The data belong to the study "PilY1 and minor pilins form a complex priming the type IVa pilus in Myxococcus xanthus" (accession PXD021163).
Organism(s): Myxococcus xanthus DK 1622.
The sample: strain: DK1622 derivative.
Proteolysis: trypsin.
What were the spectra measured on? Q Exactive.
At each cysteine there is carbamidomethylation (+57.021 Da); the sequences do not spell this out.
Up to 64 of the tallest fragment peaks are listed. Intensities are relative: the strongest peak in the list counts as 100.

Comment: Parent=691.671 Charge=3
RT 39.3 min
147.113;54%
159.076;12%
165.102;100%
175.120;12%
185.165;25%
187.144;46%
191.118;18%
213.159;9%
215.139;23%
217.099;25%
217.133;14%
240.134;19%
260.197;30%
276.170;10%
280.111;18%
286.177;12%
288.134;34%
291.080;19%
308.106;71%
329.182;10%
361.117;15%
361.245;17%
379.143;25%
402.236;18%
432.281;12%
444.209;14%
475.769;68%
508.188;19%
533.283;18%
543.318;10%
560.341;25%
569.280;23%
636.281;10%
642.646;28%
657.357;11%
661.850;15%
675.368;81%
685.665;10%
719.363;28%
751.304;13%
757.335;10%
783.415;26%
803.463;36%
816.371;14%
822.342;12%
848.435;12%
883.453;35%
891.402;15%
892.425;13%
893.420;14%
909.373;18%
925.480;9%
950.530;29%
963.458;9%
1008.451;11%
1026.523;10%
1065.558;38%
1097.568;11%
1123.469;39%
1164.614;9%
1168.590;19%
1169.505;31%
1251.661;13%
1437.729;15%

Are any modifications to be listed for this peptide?
Yes: deamidation on N6.

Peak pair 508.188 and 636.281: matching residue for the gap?
Measured gap 128.093 versus residue mass 128.095: a match to lysine (K).

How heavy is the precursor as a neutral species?
The calculation (m/z − 1.00728) × 3 returns 2071.991 Da.

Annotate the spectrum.
147.113 y1; 159.076 int(AS); 187.144 int(TL-CO); 215.139 int(TL); 260.197 y2; 276.170 int(FK); 280.111 a2; 286.177 int(ATL); 308.106 b2; 329.182 y6-H2O^2; 361.117 int(CAE); 361.245 y3; 379.143 b3; 402.236 y7^2; 432.281 y4; 444.209 int(AEKN(deam)); 475.769 y8^2; 508.188 b4; 533.283 y9^2; 543.318 y5-NH3; 560.341 y5; 636.281 b5; 642.646 y17^3; 657.357 y6-H2O; 661.850 y12^2; 675.368 y6; 685.665 p-H2O^3; 719.363 y13^2; 751.304 b6; 757.335 b13^2; 783.415 y14^2; 803.463 y7; 822.342 b7; 883.453 y16^2; 909.373 b8; 950.530 y8; 1008.451 b9; 1065.558 y9; 1123.469 b10; 1251.661 y11; 1437.729 y13

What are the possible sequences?
FCAEKN(deam)ASVDFKDQATLK
P(correct): 0.99